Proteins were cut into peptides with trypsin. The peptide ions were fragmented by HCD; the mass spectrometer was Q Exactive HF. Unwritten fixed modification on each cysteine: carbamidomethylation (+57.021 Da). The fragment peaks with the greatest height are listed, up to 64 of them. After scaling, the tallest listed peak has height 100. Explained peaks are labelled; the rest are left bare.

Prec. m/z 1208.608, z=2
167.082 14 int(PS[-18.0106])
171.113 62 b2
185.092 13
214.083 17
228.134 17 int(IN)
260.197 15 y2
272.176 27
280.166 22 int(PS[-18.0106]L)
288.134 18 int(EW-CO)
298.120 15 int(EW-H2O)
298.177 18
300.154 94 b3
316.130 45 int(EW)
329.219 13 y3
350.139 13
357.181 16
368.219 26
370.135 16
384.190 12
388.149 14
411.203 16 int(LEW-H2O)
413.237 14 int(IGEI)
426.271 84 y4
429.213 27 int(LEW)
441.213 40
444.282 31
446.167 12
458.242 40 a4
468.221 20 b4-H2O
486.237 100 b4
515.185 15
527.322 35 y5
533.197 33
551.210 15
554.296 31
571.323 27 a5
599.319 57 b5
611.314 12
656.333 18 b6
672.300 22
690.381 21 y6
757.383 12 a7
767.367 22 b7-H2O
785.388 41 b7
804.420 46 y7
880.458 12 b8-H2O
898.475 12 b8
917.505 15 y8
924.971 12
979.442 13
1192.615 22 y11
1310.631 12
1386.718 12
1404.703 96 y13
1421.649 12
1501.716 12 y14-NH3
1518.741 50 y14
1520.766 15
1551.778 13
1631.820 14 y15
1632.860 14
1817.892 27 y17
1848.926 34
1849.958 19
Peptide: GLEWIGEINPDSSTINYTPS[-18.0106]LK, 85%
Modifications: dehydration on S20 | Elemental formula: C109H166N26O36 | Calculated mass: 2415.1958 Da | Explained intensity: 68% | Backbone bonds with an ion: 16 of 21 | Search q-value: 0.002 | Order not fixed by the main ion series: G1-L2, P10-D11, S12-T14, L21-K22